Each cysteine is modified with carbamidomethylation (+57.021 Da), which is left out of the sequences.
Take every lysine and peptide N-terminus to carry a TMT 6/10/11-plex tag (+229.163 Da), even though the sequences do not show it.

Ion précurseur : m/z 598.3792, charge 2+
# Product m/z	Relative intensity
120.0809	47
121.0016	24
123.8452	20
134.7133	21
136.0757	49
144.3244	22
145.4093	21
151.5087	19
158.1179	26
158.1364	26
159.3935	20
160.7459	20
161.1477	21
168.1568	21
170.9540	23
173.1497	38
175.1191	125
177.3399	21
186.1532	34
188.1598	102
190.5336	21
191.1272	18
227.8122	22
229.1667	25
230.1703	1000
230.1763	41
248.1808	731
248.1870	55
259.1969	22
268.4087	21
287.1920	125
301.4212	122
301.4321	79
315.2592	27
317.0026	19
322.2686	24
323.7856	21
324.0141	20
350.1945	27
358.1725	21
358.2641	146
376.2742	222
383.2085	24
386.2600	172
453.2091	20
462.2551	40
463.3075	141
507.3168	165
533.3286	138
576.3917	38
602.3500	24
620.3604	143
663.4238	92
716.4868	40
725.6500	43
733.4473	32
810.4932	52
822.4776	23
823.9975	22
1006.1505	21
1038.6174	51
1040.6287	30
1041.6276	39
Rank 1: GVFSISK (confidence 0.99)
PTMs: only the fixed ones; Calculated mass: 1194.7378 Da; Precursor error: +5.0 ppm; Intensity explained: 49%; Backbone bonds with an ion: 6 of 6; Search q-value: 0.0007; From protein: human endogenous retrovirus K endopeptidase (gag, Q61213); Order not shown by the fragments: none
Explained peaks:
intact tag	230.1703
y(1)	376.2742
b(2)	386.2600
a(2)	358.2641
b(4)	620.3604
y(2)	463.3075
b(3)	533.3286
b(1)	287.1920
y(4)	663.4238
y(5)	810.4932
imm(F)	120.0809
y(3)	576.3917
b(5)	733.4473
b(4)-H2O	602.3500
a(1)	259.1969

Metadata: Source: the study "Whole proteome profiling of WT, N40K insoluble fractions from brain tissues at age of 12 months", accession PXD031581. Taxon: Mus musculus. Sample conditions: run type: fraction series; material: hippocampus; time: 12 months of age; extract: RIPA-insoluble fraction (8 M urea, 2% SDS); tmt mix: wild type and N40K transgenic; fraction: 35. The digestion used trypsin. The measurements used Q Exactive HF as the mass spectrometer and HCD for fragmentation.